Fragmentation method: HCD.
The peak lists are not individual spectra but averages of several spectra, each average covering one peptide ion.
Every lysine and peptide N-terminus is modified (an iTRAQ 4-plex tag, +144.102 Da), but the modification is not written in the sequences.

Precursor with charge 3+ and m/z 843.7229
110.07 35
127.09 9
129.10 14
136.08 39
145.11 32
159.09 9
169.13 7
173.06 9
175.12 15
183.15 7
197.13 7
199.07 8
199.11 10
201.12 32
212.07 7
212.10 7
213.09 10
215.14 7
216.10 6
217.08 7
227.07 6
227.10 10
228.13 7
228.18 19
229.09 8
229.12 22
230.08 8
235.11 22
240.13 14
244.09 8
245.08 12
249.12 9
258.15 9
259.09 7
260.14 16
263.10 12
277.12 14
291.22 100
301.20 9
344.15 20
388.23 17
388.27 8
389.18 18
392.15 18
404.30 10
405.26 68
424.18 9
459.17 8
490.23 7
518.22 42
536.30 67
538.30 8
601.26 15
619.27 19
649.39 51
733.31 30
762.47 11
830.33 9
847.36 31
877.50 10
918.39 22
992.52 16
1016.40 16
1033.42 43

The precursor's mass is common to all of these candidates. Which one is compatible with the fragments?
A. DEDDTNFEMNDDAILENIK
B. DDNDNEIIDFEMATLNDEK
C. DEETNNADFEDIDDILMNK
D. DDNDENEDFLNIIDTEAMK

DEETNNADFEDIDDILMNK, labeled C. Ion matches (b and y): 4 for A, 2 for B, 15 for C and 2 for D.

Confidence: 99%
Explained peaks:
145.11 intact tag
201.12 int. DI-28
216.10 int. TN
217.08 int. ED-28
227.07 int. ED-18
229.09 int. NN
229.12 int. DI
235.11 int. DF-28
245.08 int. ED
249.12 int. FE-28
259.09 int. EE
260.14 b1
263.10 int. DF
277.12 int. FE
291.22 y1
344.15 int. DID
388.23 y2-17
389.18 b2
392.15 int. DFE
405.26 y2
459.17 int. DIDD
490.23 a3
518.22 b3
536.30 y3
601.26 b4-18
619.27 b4
649.39 y4
733.31 b5
762.47 y5
830.33 b6-17
847.36 b6
877.50 y6
918.39 b7
992.52 y7
1016.40 b8-17
1033.42 b8